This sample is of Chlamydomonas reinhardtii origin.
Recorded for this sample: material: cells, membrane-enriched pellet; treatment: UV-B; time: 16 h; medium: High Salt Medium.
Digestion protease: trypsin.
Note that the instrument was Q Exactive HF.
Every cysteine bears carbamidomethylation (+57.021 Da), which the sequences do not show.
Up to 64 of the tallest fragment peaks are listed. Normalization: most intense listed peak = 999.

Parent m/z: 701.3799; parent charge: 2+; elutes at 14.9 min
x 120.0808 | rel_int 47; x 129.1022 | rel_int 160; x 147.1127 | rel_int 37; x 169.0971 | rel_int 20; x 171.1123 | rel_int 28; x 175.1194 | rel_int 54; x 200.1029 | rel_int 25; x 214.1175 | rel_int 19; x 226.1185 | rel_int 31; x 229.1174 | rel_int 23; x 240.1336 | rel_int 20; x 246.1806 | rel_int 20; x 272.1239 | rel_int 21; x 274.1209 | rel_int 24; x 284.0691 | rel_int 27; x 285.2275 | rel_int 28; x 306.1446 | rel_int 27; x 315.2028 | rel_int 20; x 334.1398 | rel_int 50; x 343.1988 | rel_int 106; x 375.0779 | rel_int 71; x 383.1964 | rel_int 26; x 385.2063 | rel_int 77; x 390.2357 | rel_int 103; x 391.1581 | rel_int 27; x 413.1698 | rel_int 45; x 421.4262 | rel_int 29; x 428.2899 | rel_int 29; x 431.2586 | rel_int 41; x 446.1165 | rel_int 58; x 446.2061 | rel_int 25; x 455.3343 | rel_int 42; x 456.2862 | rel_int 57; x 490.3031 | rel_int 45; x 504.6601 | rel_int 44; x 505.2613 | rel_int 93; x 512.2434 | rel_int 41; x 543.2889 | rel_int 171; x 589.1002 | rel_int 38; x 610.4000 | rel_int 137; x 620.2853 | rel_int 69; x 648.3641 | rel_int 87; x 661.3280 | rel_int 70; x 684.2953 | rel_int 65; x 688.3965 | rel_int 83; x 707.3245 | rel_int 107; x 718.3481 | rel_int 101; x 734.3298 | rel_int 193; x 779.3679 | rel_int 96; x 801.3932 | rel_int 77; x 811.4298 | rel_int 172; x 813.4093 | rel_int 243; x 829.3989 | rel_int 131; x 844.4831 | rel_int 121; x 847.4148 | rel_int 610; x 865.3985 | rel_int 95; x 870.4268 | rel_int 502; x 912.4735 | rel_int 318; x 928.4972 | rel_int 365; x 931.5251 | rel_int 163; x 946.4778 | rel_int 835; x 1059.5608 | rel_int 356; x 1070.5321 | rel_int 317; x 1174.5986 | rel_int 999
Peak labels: 147.11 = y1 +K; 246.18 = y2 +V; 390.24 = y4 +GS; 505.26 = y5 +D; 620.29 = y6 +D; 734.33 = y7 +N; 847.41 = y8 +L; 946.48 = y9 +V; 1059.56 = y10 +I; 1174.60 = y11 +D; 343.20 = b3 +VKD; 456.29 = b4 +I; 129.10 = y1-H2O; 829.40 = y8-H2O; 315.20 = a3; 428.29 = a4; 229.12 = internal DI
Likeliest peptide: VKDIVLNDDGSVK
Est. probability: 0.99
Modifications: none
Chemical formula: C60H104N16O22
Monoisotopic mass: 1400.7511 Da
Precursor error: -4.2 ppm
Matched intensity: 47%
Observed mass: 1400.745 Da
Order taken from the database: V1-K2, G10-S11